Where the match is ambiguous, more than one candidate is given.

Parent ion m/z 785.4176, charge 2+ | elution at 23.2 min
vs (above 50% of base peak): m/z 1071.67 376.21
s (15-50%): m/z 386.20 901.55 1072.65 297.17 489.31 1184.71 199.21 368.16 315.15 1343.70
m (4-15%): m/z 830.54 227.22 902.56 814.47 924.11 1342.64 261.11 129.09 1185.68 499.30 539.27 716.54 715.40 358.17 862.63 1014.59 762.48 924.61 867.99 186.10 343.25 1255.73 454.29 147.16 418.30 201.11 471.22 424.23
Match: EANAIGIANANIAEAK
Confidence in the match: firm, 99%
Close rivals: -
Modifications: none
Precursor mass error: +3.1 ppm
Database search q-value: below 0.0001
Species: Nitrosopumilus maritimus
Measured neutral mass: 1568.821 Da
Order taken from the database: E1-A2, A10-I12, A13-A15
Fragment matches: [(129.09, "y1-H2O"), (147.16, "y1"), (201.11, "b2"), (297.17, "b3-H2O"), (315.15, "b3"), (358.17, "a4"), (368.16, "b4-H2O"), (386.20, "b4"), (418.30, "y4"), (471.22, "a5"), (499.30, "b5"), (539.27, "b6-NH3"), (716.54, "y7"), (830.54, "y8"), (901.55, "y9"), (902.56, "y9 isotope"), (1014.59, "y10"), (1071.67, "y11"), (1072.65, "y11 isotope"), (1184.71, "y12"), (1185.68, "y12 isotope"), (1255.73, "y13")]

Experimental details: Sample source (organism): Nitrosopumilus maritimus SCM1. Sample details: strain: SCM1; material: whole cells; medium: trace metal clean medium with 1 mM ammonia. For digestion, trypsin was used. These spectra were measured on Orbitrap Fusion. Low-resolution MS/MS; allow 0.5 m/z on fragment masses.